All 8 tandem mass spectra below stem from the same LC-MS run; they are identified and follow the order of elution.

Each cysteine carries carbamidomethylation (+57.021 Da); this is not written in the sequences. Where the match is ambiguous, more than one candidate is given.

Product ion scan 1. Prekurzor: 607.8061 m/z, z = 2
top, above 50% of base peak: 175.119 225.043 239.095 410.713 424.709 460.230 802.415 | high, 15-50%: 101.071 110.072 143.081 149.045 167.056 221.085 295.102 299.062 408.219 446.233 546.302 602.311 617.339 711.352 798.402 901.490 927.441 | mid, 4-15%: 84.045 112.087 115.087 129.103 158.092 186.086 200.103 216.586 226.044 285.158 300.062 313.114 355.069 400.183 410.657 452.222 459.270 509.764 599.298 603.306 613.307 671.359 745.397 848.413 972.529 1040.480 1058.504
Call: AAQEGRPCGIR (probable, 90%)
Calculated mass: 1213.5986 Da
Peak assignments: y1 175.12, y5 602.31, y7++ 408.22, b2 143.08, b4 400.18, b6 613.31, y1-NH3 158.09, y7-NH3 798.40, y8-NH3 927.44, a2 115.09, precursor-NH3++ 599.30, immonium E-H2O 84.05, immonium Q 101.07, immonium R-NH3 112.09

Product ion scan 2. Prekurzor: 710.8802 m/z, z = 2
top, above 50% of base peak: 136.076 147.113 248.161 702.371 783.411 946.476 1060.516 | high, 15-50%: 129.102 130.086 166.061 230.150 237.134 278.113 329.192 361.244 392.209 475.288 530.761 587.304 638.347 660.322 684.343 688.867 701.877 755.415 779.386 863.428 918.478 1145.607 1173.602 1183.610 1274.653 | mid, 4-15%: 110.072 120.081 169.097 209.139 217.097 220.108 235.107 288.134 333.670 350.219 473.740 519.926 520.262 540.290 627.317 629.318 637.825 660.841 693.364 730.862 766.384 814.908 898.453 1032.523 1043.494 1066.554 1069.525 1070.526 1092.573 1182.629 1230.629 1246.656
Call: RATPNSGVYNLTK (confident, 99%)
Calculated mass: 1419.7470 Da
Peak assignments: y1 147.11, y2 248.16, y3 361.24, y4 475.29, y5 638.35, y10 1092.57, b3 329.19, b5 540.29, b6 627.32, b7 684.34, b8 783.41, b8++ 392.21, b9 946.48, b9++ 473.74, b10 1060.52, b10++ 530.76, b11 1173.60, b11++ 587.30, b12 1274.65, b12++ 637.83, y1-H2O 129.10, y1-NH3 130.09, y2-H2O 230.15, b7-H2O++ 333.67, b8-NH3 766.38, b10-NH3 1043.49, b12-NH3++ 629.32, a8 755.42, a9 918.48, a10 1032.52, a11 1145.61, a12 1246.66, precursor-H2O++ 701.88, precursor-NH3++ 702.37, int(YN) 278.11, immonium Y 136.08

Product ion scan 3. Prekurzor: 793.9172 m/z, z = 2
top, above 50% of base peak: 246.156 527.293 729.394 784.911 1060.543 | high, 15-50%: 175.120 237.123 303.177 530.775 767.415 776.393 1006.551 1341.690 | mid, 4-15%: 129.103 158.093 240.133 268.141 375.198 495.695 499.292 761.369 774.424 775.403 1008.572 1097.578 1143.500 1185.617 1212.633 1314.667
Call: ELGARPPAPPPEEAR (probable, 90%)
Calculated mass: 1585.8213 Da
Peak assignments: y1 175.12, y2 246.16, y3 375.20, y10 1060.54, y10++ 530.78, y14++ 729.39, b5 527.29, b12 1212.63, b13 1341.69, y1-NH3 158.09, b8-H2O 774.42, b8-NH3 775.40, precursor-H2O++ 784.91

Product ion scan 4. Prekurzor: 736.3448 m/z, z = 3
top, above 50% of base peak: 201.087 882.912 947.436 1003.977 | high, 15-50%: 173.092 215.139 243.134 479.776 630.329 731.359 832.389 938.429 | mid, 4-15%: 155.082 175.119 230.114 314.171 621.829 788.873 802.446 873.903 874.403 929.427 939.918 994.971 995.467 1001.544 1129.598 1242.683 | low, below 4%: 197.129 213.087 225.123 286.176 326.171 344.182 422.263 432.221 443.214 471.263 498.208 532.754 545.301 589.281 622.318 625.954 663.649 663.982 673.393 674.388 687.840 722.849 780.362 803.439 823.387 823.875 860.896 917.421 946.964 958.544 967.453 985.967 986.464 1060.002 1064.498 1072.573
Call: AEIETSDSDWDREKLQER (confident, 99%)
Calculated mass: 2206.0138 Da
Peak assignments: y1 175.12, y3 432.22, y4 545.30, y6 802.45, y7 958.54, y7++ 479.78, y9++ 630.33, y10++ 687.84, y11++ 731.36, y12++ 788.87, y13++ 832.39, y14++ 882.91, y15++ 947.44, y16++ 1003.98, b2 201.09, b3 314.17, b4 443.21, y7-NH3++ 471.26, y11-NH3++ 722.85, y12-NH3++ 780.36, y13-H2O++ 823.39, y13-NH3++ 823.88, y14-H2O++ 873.90, y14-NH3++ 874.40, y15-H2O++ 938.43, y16-H2O++ 994.97, y16-NH3++ 995.47, a2 173.09, a3 286.18, int(EI-CO) 215.14, int(EI-H2O) 225.12, int(EI) 243.13, int(IET-H2O) 326.17, int(IET) 344.18

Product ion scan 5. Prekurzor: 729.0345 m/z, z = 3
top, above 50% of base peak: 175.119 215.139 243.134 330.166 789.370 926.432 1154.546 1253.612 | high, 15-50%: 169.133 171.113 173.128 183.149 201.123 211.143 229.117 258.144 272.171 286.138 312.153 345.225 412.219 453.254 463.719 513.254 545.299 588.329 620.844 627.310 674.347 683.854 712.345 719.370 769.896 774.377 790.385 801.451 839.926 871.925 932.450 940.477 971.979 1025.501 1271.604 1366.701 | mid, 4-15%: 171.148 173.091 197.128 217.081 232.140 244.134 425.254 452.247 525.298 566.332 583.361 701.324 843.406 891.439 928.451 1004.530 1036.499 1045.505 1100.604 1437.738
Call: IESLGM(ox)TALVEVHDEAELGR (confident, 99%)
Calculated mass: 2184.0732 Da
Peak assignments: y1 175.12, y2 232.14, y3 345.23, y5 545.30, y6 674.35, y7 789.37, y8 926.43, y8++ 463.72, y9 1025.50, y9++ 513.25, y10 1154.55, y11 1253.61, y11++ 627.31, y12 1366.70, y12++ 683.85, y13 1437.74, y13++ 719.37, y14++ 769.90, y15++ 843.41, y16++ 871.93, y17++ 928.45, y18++ 971.98, y19++ 1036.50, b2 243.13, b3 330.17, y16-CH4SO++ 839.93, b3-H2O 312.15, a2 215.14, int(LG) 171.11, int(TA) 173.09, int(SL-CO) 173.13, int(SL) 201.12, int(ES) 217.08, int(VE) 229.12, int(SLG) 258.14

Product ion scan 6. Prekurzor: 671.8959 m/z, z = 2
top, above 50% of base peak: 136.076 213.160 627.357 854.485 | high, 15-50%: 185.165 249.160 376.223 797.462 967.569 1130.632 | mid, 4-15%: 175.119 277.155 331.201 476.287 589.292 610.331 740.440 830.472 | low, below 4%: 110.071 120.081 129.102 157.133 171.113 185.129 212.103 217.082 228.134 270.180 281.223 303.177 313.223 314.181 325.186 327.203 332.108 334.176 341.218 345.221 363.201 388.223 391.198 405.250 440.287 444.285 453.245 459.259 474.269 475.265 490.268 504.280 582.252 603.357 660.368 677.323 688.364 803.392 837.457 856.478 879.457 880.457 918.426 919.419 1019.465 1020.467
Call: VLYLGGLPNLQR (confident, 99%)
Calculated mass: 1341.7769 Da
Peak assignments: y1 175.12, y2 303.18, y5 627.36, y6 740.44, y7 797.46, y8 854.49, y9 967.57, y10 1130.63, b2 213.16, b3 376.22, b6 603.36, y5-NH3 610.33, y8-NH3 837.46, a2 185.17, int(LG) 171.11, int(PN) 212.10, int(NL) 228.13, int(LY-CO) 249.16, int(LY) 277.16, int(LPN) 325.19, int(YLG) 334.18, int(LGGL) 341.22, int(YLGG) 391.20, int(PNLQ) 453.25, immonium Y 136.08

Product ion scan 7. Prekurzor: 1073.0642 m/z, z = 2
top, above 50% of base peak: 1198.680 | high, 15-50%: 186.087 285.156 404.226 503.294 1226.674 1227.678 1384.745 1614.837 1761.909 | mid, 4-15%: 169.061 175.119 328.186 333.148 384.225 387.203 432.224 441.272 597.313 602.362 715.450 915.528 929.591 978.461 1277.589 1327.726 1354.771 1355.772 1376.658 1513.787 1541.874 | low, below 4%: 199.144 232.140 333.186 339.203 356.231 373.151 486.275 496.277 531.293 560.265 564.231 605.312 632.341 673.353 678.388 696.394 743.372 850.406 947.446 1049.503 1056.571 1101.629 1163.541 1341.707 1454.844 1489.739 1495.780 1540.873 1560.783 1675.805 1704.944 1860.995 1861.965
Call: GQVVFTEGEPGDTLLVVATGR (confident, 99%)
Calculated mass: 2144.1113 Da
Peak assignments: y1 175.12, y2 232.14, y3 333.19, y4 404.23, y5 503.29, y6 602.36, y7 715.45, y11 1101.63, y12 1198.68, y13 1327.73, y14 1384.75, y15 1513.79, y16 1614.84, y17 1761.91, b2 186.09, b3 285.16, b4 384.23, b5 531.29, b6 632.34, b9 947.45, y4-NH3 387.20, y15-H2O 1495.78, b2-NH3 169.06, b7-H2O 743.37, a4 356.23, int(VV) 199.14
Likely co-fragmented peptide: VIDLYSVKPVDAATLLEAAR (2+), giving b3 328.19, b4 441.27, y9 915.53, y12 1226.67, y13 1354.77, y15 1540.87

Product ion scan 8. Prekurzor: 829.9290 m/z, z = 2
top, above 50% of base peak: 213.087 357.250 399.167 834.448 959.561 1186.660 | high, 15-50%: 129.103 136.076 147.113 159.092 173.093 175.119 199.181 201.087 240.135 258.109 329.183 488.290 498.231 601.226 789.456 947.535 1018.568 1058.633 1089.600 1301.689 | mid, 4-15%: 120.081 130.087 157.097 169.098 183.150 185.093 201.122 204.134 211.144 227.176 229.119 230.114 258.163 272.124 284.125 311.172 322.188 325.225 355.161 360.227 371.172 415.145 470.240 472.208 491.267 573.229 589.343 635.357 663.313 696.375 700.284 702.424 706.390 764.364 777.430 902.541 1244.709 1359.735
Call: SDPDWVGLSLTMPLK (confident, 99%)
Calculated mass: 1657.8385 Da
Peak assignments: y1 147.11, y3 357.25, y4 488.29, y5 589.34, y6 702.42, y7 789.46, y8 902.54, y9 959.56, y10 1058.63, y11 1244.71, y12 1359.74, b4 415.15, b5 601.23, y1-H2O 129.10, y1-NH3 130.09, a3 272.12, a5 573.23, int(PDW) 399.17, immonium W 159.09
Likely co-fragmented peptide: ILSDLGLCYEVVECATGDMGVGK (3+), giving y2 204.13, b2 227.18, y4 360.23, y5 491.27, y7 663.31, y8 764.36

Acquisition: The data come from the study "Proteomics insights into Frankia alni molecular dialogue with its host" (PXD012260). The biological material was derived from Frankia alni ACN14a. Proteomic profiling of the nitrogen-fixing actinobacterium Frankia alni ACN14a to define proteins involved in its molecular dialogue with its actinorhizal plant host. The sample: strain: ACN14a. Digest: trypsin. Spectra from Q Exactive.